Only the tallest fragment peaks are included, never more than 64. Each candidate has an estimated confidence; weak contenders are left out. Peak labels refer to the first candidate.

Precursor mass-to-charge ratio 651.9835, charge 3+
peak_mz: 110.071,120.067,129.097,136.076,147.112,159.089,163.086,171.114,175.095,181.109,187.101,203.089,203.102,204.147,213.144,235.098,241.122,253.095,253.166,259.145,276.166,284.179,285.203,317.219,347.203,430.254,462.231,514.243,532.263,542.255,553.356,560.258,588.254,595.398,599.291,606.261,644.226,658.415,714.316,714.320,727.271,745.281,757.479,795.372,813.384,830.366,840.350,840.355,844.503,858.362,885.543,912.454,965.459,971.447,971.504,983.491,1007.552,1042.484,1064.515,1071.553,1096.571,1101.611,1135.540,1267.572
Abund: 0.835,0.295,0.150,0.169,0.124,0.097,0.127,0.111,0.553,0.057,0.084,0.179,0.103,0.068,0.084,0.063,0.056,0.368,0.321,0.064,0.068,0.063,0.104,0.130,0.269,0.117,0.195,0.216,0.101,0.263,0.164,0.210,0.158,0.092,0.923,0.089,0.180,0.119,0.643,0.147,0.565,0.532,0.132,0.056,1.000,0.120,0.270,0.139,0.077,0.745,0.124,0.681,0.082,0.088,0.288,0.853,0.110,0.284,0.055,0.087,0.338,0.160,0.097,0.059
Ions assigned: y3 +TAR at 347.203 | y4 +D at 462.231 | y5 +H at 599.291 | y6 +D at 714.316 | y7 +V at 813.384 | y8 +V at 912.454 | y9 +A at 983.491 | y10 +L at 1096.571 | b2 +HD at 253.095 | b5 +FDE at 644.226 | b6 +T at 745.281 | b7 +L at 858.362 | b8 +L at 971.447 | b9 +A at 1042.484 | y7-H2O at 795.372 | b6-H2O at 727.271 | b7-H2O at 840.355 | a7 at 830.366 | internal AV at 171.114 | Imm-H at 110.071
Possible peptides:
#1 HDFDETLLAVVDHDTAR: almost certain
Elemental formula: C84H128N24O30
Precursor error: +3.0 ppm
Intensity explained: 59%
Backbone bonds with an ion: 11 of 16
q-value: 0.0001
Observed mass: 1952.929 Da

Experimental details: Enzymatic digestion was performed using trypsin.